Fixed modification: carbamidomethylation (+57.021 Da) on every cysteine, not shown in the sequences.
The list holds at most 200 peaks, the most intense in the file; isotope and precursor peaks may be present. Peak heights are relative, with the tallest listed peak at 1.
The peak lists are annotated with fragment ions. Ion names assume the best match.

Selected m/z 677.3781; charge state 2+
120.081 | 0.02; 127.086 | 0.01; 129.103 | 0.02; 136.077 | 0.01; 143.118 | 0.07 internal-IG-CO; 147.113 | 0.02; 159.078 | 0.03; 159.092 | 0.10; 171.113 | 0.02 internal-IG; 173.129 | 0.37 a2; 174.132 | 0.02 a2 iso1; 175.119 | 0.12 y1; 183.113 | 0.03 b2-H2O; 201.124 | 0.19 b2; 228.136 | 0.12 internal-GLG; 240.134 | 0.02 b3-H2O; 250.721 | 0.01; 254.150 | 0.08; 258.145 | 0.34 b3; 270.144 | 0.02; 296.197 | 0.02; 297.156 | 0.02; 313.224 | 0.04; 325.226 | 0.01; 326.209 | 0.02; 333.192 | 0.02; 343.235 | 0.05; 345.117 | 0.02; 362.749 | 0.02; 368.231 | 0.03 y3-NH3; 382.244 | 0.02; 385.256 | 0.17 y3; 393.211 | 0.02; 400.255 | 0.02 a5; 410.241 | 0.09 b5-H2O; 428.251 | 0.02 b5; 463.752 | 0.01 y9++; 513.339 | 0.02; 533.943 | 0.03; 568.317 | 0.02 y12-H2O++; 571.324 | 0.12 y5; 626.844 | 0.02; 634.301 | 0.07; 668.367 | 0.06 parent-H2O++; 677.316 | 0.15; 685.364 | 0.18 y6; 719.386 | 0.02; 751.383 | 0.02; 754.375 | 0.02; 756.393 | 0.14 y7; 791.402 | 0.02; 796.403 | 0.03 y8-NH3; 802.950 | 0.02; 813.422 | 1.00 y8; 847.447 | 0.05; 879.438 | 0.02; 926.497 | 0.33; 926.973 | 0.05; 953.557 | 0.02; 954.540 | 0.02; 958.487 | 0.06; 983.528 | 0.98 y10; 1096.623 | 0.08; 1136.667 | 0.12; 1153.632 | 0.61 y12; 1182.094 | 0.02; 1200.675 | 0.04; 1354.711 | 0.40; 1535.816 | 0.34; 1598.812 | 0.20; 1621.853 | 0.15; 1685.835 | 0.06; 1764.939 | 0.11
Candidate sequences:
* SIGLGLGANGEPLR, 0.99
Modified residues: none
Formula: C58H100N18O19
Monoisotopic mass: 1352.7412 Da
Matched intensity: 61%
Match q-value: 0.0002
Protein: Myelin expression factor 2 isoform X1 (LOC113503358, A0A7E5WK18)
Location: 309-322
Observed mass: 1352.742 Da
Order not shown by the fragments: S1-I2, G10-E11, P12-L13

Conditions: Species listed for the study: Spodoptera frugiperda and Trichoplusia ni. The sample: strain: High Five; material: cells; extract: tryptic peptides, high pH reversed-phase prefractionated; method: MaxQuant Andromeda peak list, HCD FTMS. Proteolytic enzyme: trypsin. Fragments with a clear isotope pattern were recalculated as singly charged ions.